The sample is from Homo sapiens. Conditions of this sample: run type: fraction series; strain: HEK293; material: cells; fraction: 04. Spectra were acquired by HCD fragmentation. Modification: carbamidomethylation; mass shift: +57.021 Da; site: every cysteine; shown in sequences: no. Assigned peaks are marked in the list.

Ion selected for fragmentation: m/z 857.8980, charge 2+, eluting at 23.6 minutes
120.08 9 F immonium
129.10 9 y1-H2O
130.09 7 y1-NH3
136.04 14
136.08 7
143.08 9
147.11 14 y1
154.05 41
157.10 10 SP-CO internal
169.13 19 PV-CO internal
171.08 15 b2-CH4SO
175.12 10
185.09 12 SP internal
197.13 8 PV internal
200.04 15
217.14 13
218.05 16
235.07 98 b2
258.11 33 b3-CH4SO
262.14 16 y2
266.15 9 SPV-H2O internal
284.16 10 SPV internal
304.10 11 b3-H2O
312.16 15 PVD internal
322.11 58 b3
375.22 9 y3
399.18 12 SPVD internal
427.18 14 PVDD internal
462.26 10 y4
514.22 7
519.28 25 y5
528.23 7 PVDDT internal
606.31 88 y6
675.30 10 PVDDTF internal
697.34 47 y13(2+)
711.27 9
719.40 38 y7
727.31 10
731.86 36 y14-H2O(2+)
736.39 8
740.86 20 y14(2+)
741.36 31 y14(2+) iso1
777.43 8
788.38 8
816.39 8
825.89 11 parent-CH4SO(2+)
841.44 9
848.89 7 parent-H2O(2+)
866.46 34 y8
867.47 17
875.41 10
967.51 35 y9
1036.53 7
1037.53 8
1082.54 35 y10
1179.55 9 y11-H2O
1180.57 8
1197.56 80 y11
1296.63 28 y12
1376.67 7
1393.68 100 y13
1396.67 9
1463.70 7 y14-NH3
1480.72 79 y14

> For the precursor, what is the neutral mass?
Computed: 1713.781 Da. Method: (m/z − 1.00728) × 2.

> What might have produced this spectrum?
SM[+15.9949]SPVDDTFISGSLDK (confident)

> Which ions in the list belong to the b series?
b2 and b3.

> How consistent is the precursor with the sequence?
The theoretical value, m/z 857.8956, yields a relative error of +2.7 ppm.

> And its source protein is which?
WD repeat-containing protein 82 (WDR82, Q6UXN9), residues 114 to 129.

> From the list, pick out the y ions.
y1, y2, y3, y4, y5, y6, y7, y8, y9, y10, y11, y12, y13 and y14.